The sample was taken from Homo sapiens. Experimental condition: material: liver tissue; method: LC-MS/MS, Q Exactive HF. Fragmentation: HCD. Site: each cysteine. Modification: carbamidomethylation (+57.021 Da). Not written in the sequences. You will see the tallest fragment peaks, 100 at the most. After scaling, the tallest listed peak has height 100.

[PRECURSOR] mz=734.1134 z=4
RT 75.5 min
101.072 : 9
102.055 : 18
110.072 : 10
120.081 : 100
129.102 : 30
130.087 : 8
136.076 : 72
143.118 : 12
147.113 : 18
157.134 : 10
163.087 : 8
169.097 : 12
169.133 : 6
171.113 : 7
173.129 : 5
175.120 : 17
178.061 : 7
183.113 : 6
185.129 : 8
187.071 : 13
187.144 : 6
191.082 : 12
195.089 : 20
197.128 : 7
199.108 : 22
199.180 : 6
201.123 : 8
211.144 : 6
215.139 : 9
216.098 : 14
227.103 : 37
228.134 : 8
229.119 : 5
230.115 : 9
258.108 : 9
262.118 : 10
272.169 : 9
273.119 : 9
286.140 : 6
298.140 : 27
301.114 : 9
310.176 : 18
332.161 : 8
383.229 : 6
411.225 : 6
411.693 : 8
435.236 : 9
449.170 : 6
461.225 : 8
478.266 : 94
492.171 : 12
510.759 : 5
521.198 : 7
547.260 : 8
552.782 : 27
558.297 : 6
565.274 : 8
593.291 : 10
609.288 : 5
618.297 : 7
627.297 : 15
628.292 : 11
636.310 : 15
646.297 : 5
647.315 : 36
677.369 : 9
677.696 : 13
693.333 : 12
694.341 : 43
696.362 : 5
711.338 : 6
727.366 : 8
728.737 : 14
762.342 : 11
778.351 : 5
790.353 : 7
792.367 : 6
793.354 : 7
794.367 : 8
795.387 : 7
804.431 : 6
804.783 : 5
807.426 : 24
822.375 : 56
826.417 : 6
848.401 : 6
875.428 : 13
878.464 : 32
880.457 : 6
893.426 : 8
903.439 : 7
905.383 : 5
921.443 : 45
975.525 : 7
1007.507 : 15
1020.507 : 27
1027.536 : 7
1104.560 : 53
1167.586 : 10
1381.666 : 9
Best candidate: GHPSSVAGEVVFNTGLGGYPEAITDPAYK
Match confidence: 99%
Modified residues: none
Calculated mass: 2932.4243 Da
Error: +0.1 ppm
Explained intensity: 75%
Source protein: Carbamoyl-phosphate synthase [ammonia], mitochondrial (CPS1, P31327)
Neutral mass: 2932.424 Da
Peak labels: 102.055 imm(E) | 110.072 imm(H) | 120.081 imm(F) | 129.102 y(1)-H2O+ | 130.087 y(1)-NH3+ | 136.076 imm(Y) | 143.118 internal-VA-CO | 147.113 y(1)+ | 157.134 internal-AI-CO | 169.097 internal-PA | 171.113 internal-VA | 185.129 internal-AI | 187.071 internal-GE | 187.144 internal-IT-CO | 195.089 b(2)+ | 197.128 internal-IT-H2O | 199.108 internal-PE-CO | 201.123 internal-EV-CO | 215.139 internal-IT | 216.098 internal-NT | 227.103 internal-PE | 228.134 internal-VAG | 229.119 internal-EV | 258.108 internal-AGE | 262.118 internal-FN | 273.119 internal-NTG | 286.140 internal-GEV | 298.140 internal-PEA | 310.176 y(2)+ | 332.161 internal-PAY | 411.225 internal-PEAI | 411.693 b(9)++ | 461.225 b(10)++ | 478.266 y(4)+ | 510.759 b(11)++ | 547.260 b(6)-H2O+ | 552.782 y(10)++ | 565.274 b(6)+ | 593.291 y(5)+ | 618.297 b(7)-H2O+ | 627.297 internal-PEAITD | 636.310 b(7)+ | 693.333 b(8)+ | 694.341 y(6)+ | 711.338 b(15)-H2O++ | 807.426 y(7)+ | 822.375 b(9)+ | 875.428 y(17)-NH3++ | 878.464 y(8)+ | 903.439 b(10)-H2O+ | 921.443 b(10)+ | 1007.507 y(9)+ | 1020.507 b(11)+ | 1104.560 y(10)+ | 1167.586 b(12)+ | 1381.666 y(13)+